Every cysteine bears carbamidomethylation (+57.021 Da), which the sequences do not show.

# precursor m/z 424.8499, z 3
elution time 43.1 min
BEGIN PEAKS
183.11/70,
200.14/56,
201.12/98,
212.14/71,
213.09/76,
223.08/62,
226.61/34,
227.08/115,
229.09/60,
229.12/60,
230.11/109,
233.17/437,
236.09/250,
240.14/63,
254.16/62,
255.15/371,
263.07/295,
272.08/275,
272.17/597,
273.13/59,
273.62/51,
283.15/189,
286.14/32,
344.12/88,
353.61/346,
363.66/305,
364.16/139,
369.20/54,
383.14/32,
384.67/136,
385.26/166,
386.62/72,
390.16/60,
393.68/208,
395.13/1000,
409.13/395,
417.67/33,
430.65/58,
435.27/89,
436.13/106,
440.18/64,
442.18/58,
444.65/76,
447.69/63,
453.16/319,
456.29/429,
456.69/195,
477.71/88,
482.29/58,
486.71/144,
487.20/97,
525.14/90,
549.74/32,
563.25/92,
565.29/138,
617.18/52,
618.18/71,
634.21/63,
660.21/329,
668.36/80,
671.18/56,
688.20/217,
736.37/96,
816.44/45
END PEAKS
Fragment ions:
254.16  y2-H2O
255.15  y2-NH3
272.17  y2
273.13  a2
385.26  y3
442.18  y7-H2O²⁺
456.29  y4
477.71  y8-H2O²⁺
486.71  y8²⁺
525.14  b4
660.21  a5
671.18  b5-NH3
688.20  b5
Call: NWADYEALPR, carrying a calcium ion in place of two protons (+37.947 Da) at an undetermined site [0.90]

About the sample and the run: Recorded for this sample: organism: Escherichia coli prey with Bdellovibrio bacteriovorus predator; strain: B. bacteriovorus HD100 Δbd0875 on E. coli S17-1; material: empty bdelloplasts enriched by Percoll gradient; genotype: predator deletion of bd0875 (MIDAS adhesin). Enzymatic digestion was performed using trypsin. Fragmentation: HCD; instrument: Q Exactive.